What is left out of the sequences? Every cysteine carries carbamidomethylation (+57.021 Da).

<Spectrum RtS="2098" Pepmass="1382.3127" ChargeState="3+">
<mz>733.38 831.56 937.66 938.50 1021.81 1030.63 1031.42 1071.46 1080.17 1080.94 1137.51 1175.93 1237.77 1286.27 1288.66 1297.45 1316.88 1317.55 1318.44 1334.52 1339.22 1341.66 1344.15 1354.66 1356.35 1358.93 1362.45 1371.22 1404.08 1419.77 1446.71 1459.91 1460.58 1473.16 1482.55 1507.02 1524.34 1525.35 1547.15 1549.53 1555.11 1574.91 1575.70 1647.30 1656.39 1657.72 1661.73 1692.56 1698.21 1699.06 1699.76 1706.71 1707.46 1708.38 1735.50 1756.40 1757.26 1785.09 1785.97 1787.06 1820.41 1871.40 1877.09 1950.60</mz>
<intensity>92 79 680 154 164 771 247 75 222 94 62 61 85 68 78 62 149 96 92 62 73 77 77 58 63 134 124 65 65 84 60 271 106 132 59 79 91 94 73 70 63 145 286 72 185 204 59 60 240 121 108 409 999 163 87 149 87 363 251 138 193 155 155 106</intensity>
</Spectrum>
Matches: {"AAFDTAGVTYTENGDGTTTIVWPDKDLSGNGWQDSVEVK": "very likely"}
Precursor mass error: -0.5 ppm | Explained intensity: 46% | Protein match: VWA domain-containing protein (B2M23_09145, A0AAC9W357) | Species: Eubacterium limosum | Measured neutral mass: 4143.916 Da
Assignments: 1661.73: y15, 831.56: y15 2+, 1030.63: y18 2+, 1080.17: y19 2+, 1237.77: y22 2+, 1316.88: y24 2+, 1459.91: y27 2+, 1524.34: y28 2+, 1574.91: y29 2+, 1656.39: y30 2+, 1706.71: y31 2+, 1756.40: y32 2+, 1785.09: y33 2+, 1820.41: y34 2+, 1286.27: y36 3+, 1358.93: y38 3+, 733.38: b8, 1341.66: b13, 1735.50: b33 2+, 1950.60: b37 2+, 1647.30: y30-H2O 2+, 1877.09: b36-H2O 2+, 937.66: b19 2+ or y17 2+

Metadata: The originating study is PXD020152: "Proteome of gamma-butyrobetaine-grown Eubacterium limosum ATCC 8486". Sample source (organism): Eubacterium limosum. Sample conditions: strain: ATCC 8486; genome: CP019962.1; material: cells; treatment: gamma-butyrobetaine as growth substrate; dose: 50 mM; medium: defined anaerobic low salt medium. The proteins underwent trypsin digestion. Source instrument: Orbitrap Fusion. Fragment m/z values are accurate only to about 0.5.